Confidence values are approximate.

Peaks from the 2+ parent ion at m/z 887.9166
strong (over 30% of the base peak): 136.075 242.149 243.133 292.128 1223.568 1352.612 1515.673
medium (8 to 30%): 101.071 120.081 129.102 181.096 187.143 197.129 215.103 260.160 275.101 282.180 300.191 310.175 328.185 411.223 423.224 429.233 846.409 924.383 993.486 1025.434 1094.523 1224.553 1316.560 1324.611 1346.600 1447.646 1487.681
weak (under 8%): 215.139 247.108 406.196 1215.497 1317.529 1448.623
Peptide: (+42.01)-ATITC(+57.02)TRFTEEYQL - 99%
Molecular formula: C77H119N19O27S; Mass error: -3.2 ppm; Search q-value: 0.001; Taxon: Homo sapiens
Peaks accounted for:
y2 260.160
y3 423.224
y10 1346.600
y11 1447.646
b2 215.103
b3 328.185
b4 429.233
b7 846.409
b8 993.486
b9 1094.523
b10 1223.568
b11 1352.612
b12 1515.673
y2-H2O 242.149
y2-NH3 243.133
y3-NH3 406.196
b3-H2O 310.175
b4-H2O 411.223
a3 300.191
a11 1324.611
a12 1487.681
internal TI-CO 187.143
internal TI-H2O 197.129
internal TI 215.139
internal YQ 292.128
immonium Q 101.071
immonium F 120.081
immonium Y 136.075

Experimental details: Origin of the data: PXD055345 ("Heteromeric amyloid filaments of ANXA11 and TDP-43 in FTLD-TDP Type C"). Sample source (organism): Homo sapiens. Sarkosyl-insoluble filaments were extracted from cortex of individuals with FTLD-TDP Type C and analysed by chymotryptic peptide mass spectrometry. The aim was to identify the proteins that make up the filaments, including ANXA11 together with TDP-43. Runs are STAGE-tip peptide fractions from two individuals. Proteins were proteolysed with chymotrypsin. Peptides were fragmented with HCD and the spectra were recorded on Q Exactive Plus.